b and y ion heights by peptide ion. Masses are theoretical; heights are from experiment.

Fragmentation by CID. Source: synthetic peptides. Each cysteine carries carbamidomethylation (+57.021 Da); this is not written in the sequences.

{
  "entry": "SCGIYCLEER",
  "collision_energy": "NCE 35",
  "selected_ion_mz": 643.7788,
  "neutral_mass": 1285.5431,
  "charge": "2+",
  "mzs": [869.382,1039.488,706.319,418.175,305.091,248.070,546.288,433.204,581.239,983.396,982.466,600.263,854.354,304.162,741.269,1112.439,520.247,435.195,491.737],
  "intensities": [10000,4998,3008,1942,1628,1220,1173,1139,833,721,654,653,644,547,362,299,172,125,42],
  "ion": ["y6","y8","y5","b4","b3","b2","y4","y3","b5","b8","y7","y9++","b7","y2","b6","b9","y8++","y6++","y7++"]
}

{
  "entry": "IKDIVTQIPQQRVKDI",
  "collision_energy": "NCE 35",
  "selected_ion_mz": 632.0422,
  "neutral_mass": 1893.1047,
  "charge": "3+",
  "mzs": [826.970,712.915,983.563,769.457,663.380,891.018,492.285,824.499,911.556,798.472,569.366,548.827,242.186,612.857,670.413,760.451,357.213,470.297,1096.647,375.224,456.282,882.012,758.452,247.129,474.292,886.510,399.740,1325.754,1224.706,1136.667,1264.726,285.186,1537.906,1424.822,1008.609],
  "intensities": [10000,1719,1389,1289,1038,927,869,509,428,405,370,328,316,308,303,302,241,158,135,122,113,112,111,88,84,70,37,25,18,11,7,5,2,2,2],
  "ion": ["y14++","y12++","y8","y13++","y11++","y15++","y8++","b14++","b8","b7","b5","y9++","b2","y10++","b6","b13++","b3","b4","y9","y3","b8++","b15++","y6","y2","y4","y7","b7++","y11","y10","b10","b11","b5++","y13","y12","b9"]
}

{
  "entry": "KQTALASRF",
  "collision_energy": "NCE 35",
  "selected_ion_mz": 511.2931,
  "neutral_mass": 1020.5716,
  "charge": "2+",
  "mzs": [480.257,765.425,893.484,447.246,429.246,664.378,593.341,428.754,409.219,257.161,856.500,542.330,613.367,166.086,322.187,358.208,700.399,297.174,383.216,307.187,215.126],
  "intensities": [10000,7974,6675,6318,2422,2045,1810,1786,1501,916,768,546,497,494,383,311,147,103,35,16,9],
  "ion": ["y4","y7","y8","y8++","b4","y6","y5","b8++","y3","b2","b8","b5","b6","y1","y2","b3","b7","y5++","y7++","b6++","b4++"]
}

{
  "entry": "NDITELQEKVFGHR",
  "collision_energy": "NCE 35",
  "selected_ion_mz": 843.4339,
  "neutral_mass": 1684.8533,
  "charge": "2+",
  "mzs": [728.899,1000.532,516.268,872.474,1113.616,743.431,615.336,1343.707,672.357,1170.600,1242.659,369.199,786.412,1511.749,943.437,343.161,557.312,686.336,1317.668,573.251,621.833,1071.532,312.178,444.209,659.338,1374.690,500.770,536.269,1456.791],
  "intensities": [10000,8848,7861,7466,7017,6865,6553,4631,4268,4189,3667,2573,2378,2350,2175,2023,1759,1556,1447,1350,1349,809,686,590,491,475,180,174,134],
  "ion": ["y12++","y8","y4","y7","y9","y6","y5","y11","y11++","b10","y10","y3","y13++","b13","b8","b3","y9++","b6","b11","b5","y10++","b9","y2","b4","b11++","b12","y8++","b9++","y12"]
}

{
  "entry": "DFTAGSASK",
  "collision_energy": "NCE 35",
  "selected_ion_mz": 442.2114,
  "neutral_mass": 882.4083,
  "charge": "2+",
  "mzs": [621.320,263.103,520.273,737.310,449.235,364.150,435.187,147.113,311.164,234.145,392.214,384.698,492.209,305.182,579.241,650.278,225.121],
  "intensities": [10000,4160,3064,2379,2284,2216,1002,852,567,349,331,285,271,194,182,161,99],
  "ion": ["y7","b2","y6","b8","y5","b3","b4","y1","y7++","y2","y4","y8++","b5","y3","b6","b7","y5++"]
}

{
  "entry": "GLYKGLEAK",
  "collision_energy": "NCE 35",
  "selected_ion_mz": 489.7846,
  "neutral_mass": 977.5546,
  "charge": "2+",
  "mzs": [461.274,462.271,761.419,404.732,517.298,832.456,808.456,645.393,218.150,147.113,416.732,632.377,460.277,381.213,519.293,334.176,171.113,347.193,323.200,260.150,259.153,921.540],
  "intensities": [10000,4250,2275,2137,1923,1711,999,941,886,629,437,413,362,342,243,203,199,162,120,111,60,4],
  "ion": ["y8++","b4","b7","y7++","y5","b8","y7","y6","y2","y1","b8++","b6","y4","b7++","b5","b3","b2","y3","y6++","b5++","y5++","y8"]
}

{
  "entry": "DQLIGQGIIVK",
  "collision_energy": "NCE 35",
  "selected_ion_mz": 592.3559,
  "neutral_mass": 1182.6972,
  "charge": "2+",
  "mzs": [714.451,827.535,357.177,470.261,940.619,244.093,1037.599,359.265,825.446,529.371,938.531,657.429,655.341,472.349,712.362,246.181,527.282,329.218,414.271,534.842,1068.678],
  "intensities": [10000,5039,4463,4026,3281,2686,1469,1444,1379,1302,723,678,595,520,496,449,399,198,97,90,1],
  "ion": ["y7","y8","b3","b4","y9","b2","b10","y3","b8","y5","b9","y6","b6","y4","b7","y2","b5","y6++","y8++","y10++","y10"]
}

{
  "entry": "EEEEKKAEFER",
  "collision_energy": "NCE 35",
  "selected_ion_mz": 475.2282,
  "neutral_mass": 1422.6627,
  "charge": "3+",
  "mzs": [454.253,518.775,583.296,451.230,175.119,390.206,625.283,651.310,259.092,580.273,326.158,647.817,388.135,517.178,422.706,304.162,487.227,773.368,387.187,779.405,226.119,560.761,844.405,973.447,645.273,290.640,323.140,907.500],
  "intensities": [10000,6846,5610,4741,3794,2881,2489,2471,2223,2200,1150,839,615,586,571,545,477,450,382,343,144,124,120,109,109,49,35,20],
  "ion": ["y7++","y8++","y9++","y3","y1","y6++","b10++","y5","b2","y4","y5++","y10++","b3","b4","b7++","y2","b8++","b6","b6++","y6","y3++","b9++","b7","b8","b5","y4++","b5++","y7"]
}

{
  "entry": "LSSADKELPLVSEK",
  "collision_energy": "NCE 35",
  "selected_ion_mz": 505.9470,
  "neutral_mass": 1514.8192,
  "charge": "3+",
  "mzs": [658.359,336.700,672.393,701.875,844.441,422.724,462.256,731.357,471.251,575.340,201.123,527.793,363.187,614.843,579.324,577.327,393.242,474.219,521.811,366.182,602.314,685.364,457.763,785.477,231.632,620.843,359.193,1054.578,288.155,288.174,276.155,914.519,147.113,941.494,1153.646,1042.614,301.661],
  "intensities": [10000,7646,4766,3059,2485,2474,1359,1072,818,786,728,574,567,550,447,371,344,263,155,146,108,95,75,74,72,59,55,55,33,33,32,32,30,18,8,6,6],
  "ion": ["y12++","y6++","y6","y13++","b8","b8++","y4","b7","b9++","y5","b2","b10++","y3","y11++","y10++","b11++","y7++","b5","y9++","b7++","b6","b13++","y8++","y7","y4++","b12++","b4","b10","b3","y5++","y2","y8","y1","b9","b11","y9","b6++"]
}

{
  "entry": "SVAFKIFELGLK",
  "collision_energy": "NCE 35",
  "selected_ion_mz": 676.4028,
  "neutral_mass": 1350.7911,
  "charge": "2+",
  "mzs": [819.497,583.353,706.413,947.592,430.302,547.834,1165.698,646.392,1094.661,922.503,258.145,474.300,559.345,1205.693,405.213,1092.609,317.218,1035.587,632.887,793.461,533.308,518.297,260.197,546.808,603.350,353.710,410.252],
  "intensities": [10000,9634,5659,5396,3286,3047,2434,2233,2156,1940,1659,1204,1144,1129,1058,908,836,815,764,696,524,289,255,102,42,11,9],
  "ion": ["y7","y10++","y6","y8","y4","y9++","y10","b6","y9","b8","b3","y8++","y5","b11","b4","b10","y3","b9","y11++","b7","b5","b9++","y2","b10++","b11++","y6++","y7++"]
}

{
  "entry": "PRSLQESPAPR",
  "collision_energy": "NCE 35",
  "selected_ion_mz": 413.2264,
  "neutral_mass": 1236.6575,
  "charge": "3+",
  "mzs": [399.709,440.262,220.634,291.672,527.294,356.193,264.150,656.336,798.410,582.336,711.378,343.209,272.172,454.277,392.701,328.672,448.235,483.754,570.810,254.161,341.193,532.280,449.243,175.119,227.642,171.100,136.589,172.108],
  "intensities": [10000,7847,2069,1660,1381,1248,1129,897,581,531,521,467,448,275,210,183,172,146,78,57,55,55,53,50,47,31,21,6],
  "ion": ["b7++","y4","y4++","b5++","y5","b6++","y5++","y6","b7","b5","b6","y3","y2","b4","y7++","y6++","b8++","b9++","y10++","b2","b3","b10++","y8++","y1","b4++","b3++","y2++","y3++"]
}

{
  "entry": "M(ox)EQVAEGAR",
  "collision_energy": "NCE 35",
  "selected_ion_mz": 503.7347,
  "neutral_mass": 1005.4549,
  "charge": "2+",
  "mzs": [303.178,405.144,602.326,730.384,277.085,432.220,175.119,704.292,575.249,246.156,859.427,832.351,761.313,430.217,252.132,365.696],
  "intensities": [10000,6465,6255,6191,4092,3503,3328,1549,1321,1101,931,765,366,307,230,200],
  "ion": ["y3","b3","y6","y7","b2","y4","y1","b6","b5","y2","y8","b8","b7","y8++","y5++","y7++"]
}

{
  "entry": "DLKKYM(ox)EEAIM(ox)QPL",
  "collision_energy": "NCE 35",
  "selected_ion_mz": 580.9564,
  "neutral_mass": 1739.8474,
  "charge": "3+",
  "mzs": [756.857,756.875,692.828,229.118,229.155,462.728,619.310,562.768,357.213,527.250,805.384,504.249,243.158,688.370,485.308,795.407,617.333,813.417,648.372,817.412,946.455,1053.492,398.207,1237.613,1384.649,924.450,1124.529,1256.554,324.689,179.110,1093.490],
  "intensities": [10000,10000,2742,2402,2402,635,469,354,301,196,181,160,82,56,54,44,42,40,36,28,18,17,17,14,13,12,10,6,6,1,1],
  "ion": ["b12++","y12++","y11++","b2","y2","b7++","b10++","b9++","y3","b8++","b13++","y4","b4++","y6","b4","b6","y5","y13++","b5","y7","y8","b8","b6++","b10","y11","b7","b9","y10","b5++","b3++","y9"]
}

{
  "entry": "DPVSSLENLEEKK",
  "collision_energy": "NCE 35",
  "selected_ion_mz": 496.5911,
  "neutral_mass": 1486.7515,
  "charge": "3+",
  "mzs": [638.343,588.809,545.293,312.155,213.087,380.714,275.208,445.235,486.219,399.187,501.777,671.330,686.870,533.293,404.250,760.420,728.346,646.377,599.304,842.389,955.473,147.113,889.463,202.629,323.692,1084.516,267.150,1002.547,1213.558,1089.579],
  "intensities": [10000,7002,1315,1241,737,714,572,475,445,413,393,348,334,327,259,219,191,168,166,166,95,90,81,59,57,53,53,28,18,8],
  "ion": ["y11++","y10++","y9++","b3","b2","y6++","y2","y7++","b5","b4","y8++","b12++","y12++","y4","y3","y6","b7","y5","b6","b8","b9","y1","y7","y3++","y5++","b10","y4++","y8","b11","y9"]
}